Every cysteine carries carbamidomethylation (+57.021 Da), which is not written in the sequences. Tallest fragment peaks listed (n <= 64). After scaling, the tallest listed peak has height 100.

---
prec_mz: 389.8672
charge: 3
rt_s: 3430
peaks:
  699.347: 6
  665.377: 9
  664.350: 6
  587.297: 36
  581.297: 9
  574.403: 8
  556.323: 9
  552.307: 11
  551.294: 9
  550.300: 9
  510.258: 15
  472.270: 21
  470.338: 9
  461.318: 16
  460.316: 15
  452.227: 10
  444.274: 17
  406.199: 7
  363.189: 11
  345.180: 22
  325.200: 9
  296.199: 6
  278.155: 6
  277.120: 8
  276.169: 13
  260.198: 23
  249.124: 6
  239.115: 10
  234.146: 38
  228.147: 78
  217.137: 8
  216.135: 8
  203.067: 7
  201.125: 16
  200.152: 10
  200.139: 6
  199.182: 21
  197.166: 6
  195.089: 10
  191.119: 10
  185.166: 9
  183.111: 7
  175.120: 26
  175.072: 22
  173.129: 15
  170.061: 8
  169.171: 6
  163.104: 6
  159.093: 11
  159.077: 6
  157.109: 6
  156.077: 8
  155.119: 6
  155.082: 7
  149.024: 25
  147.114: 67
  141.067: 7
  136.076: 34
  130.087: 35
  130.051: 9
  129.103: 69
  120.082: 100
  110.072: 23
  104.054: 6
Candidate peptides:
  RAPFDAFESK (very strong, 99%)
Chemical formula: C53H78N14O16
Theoretical neutral mass: 1166.5720 Da
Intensity explained: 53%
Cleavages seen: 8 of 9
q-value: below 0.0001
Neutral mass: 1166.580 Da
Fragment matches: 120.082 -> imm(F), 228.147 -> b2, 129.103 -> y1-H2O, 147.114 -> y1, 234.146 -> y2, 587.297 -> b5, 130.087 -> y1-NH3, 345.180 -> y3-H2O, 472.270 -> b4, 444.274 -> a4, 510.258 -> y4, 363.189 -> y3, 200.152 -> a2, 581.297 -> y5, 325.200 -> b3, 216.135 -> y2-H2O, 277.120 -> int. FE, 249.124 -> int. FE-CO, 163.104 -> b3++

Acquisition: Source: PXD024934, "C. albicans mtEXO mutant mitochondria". The sample was prepared from Candida albicans. The protein sample was treated with trypsin for digestion. Mass spectrometer LTQ Orbitrap Elite, fragmentation HCD.